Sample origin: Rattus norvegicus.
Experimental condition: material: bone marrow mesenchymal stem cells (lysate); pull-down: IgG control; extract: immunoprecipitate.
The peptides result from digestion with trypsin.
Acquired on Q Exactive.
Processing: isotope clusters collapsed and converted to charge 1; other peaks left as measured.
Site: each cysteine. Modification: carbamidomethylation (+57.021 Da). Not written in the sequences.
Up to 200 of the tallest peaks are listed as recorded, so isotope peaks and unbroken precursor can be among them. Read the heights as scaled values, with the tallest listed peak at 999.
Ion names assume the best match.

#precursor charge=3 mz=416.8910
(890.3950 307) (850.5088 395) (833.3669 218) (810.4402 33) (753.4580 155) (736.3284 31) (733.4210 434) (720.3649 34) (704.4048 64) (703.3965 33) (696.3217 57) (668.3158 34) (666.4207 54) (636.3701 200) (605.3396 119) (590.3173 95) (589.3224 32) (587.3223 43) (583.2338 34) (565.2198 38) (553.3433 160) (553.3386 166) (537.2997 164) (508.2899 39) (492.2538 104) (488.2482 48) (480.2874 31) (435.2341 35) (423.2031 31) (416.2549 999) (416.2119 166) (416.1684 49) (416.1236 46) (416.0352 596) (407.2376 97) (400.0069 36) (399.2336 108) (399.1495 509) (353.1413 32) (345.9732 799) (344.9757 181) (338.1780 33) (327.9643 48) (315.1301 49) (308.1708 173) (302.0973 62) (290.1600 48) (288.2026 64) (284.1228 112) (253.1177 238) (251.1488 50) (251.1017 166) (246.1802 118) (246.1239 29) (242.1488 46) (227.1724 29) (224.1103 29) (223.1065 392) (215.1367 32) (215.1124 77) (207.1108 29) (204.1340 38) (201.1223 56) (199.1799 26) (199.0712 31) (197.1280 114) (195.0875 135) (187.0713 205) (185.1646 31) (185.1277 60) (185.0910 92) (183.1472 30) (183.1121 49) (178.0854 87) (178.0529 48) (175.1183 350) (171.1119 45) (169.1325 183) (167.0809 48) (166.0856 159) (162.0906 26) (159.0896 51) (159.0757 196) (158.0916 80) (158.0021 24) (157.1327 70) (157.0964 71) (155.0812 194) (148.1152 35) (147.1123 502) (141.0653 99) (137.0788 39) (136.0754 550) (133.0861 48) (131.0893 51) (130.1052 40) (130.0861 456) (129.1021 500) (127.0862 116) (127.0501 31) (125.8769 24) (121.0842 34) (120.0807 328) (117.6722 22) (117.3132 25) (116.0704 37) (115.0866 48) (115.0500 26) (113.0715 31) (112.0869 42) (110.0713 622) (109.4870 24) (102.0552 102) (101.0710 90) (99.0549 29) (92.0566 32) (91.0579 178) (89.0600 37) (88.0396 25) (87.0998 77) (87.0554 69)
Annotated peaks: 88.04 is imm. D | 102.06 is imm. E | 110.07 is imm. H | 127.09 is a2 | 129.10 is y1-H2O | 130.09 is y1-NH3 | 130.11 is y1-H2O M+1 | 131.09 is y1-NH3 M+1 | 147.11 is y1 | 148.12 is y1 M+1 | 155.08 is b2 | 246.18 is y2 | 284.12 is b3 | 302.10 is internal GED | 308.17 is internal LHG | 338.18 is internal SLH | 399.15 is b4 | 407.24 is internal HGIV | 435.23 is internal PSLH | 492.25 is internal PSLHG | 553.34 is y5 | 565.22 is b6-H2O | 583.23 is b6 | 605.34 is internal PSLHGI | 666.42 is y6 | 696.32 is b7 | 753.46 is y7 | 850.51 is y8 | 890.40 is b9
Interpretation: PGEDPSLHGIVK
How sure: 99%
Error: +0.1 ppm
Intensity explained: 34%
Measured neutral mass: 1247.651 Da
Order not shown by the fragments: P1-G2, H8-G9